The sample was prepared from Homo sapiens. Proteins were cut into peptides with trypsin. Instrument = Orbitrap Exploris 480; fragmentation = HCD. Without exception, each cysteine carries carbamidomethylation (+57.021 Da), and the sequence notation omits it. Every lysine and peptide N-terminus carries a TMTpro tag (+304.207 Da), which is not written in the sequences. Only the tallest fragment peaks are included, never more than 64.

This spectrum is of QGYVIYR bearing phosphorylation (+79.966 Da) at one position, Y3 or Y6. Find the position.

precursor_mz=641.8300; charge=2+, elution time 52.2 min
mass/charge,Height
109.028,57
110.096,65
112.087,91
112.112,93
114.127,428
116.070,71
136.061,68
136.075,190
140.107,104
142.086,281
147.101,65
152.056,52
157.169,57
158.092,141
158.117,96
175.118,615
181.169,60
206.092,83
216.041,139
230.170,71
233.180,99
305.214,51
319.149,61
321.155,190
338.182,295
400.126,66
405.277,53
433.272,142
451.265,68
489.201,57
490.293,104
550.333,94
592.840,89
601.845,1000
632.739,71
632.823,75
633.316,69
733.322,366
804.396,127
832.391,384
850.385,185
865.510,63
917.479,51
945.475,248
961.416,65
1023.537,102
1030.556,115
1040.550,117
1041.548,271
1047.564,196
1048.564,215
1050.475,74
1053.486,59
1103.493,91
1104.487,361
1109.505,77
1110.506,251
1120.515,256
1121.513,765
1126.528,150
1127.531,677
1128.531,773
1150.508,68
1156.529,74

The position is Y3, as in QGY(+79.97)VIYR. Placement on Y3 fits y_2 at 338.182, b_3 at 733.322 and b_4 at 832.391; placement on Y6 does not.

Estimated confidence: confident
Assignments:
imm R-NH3 112.087
imm Y 136.075
y_1-NH3 158.092
y_1 175.118
imm Y(ph) 216.041
intact tag 305.214
y_2-NH3 321.155
y_2 338.182
GY(+79.97)V internal 400.126
a_1 405.277
b_1 433.272
y_3 451.265
b_2 490.293
y_4 550.333
precursor-H3PO4++ 592.840
precursor-H2O++ 632.823
precursor-NH3++ 633.316
b_3 733.322
a_4 804.396
b_4 832.391
y_6 850.385
a_5 917.479
b_5 945.475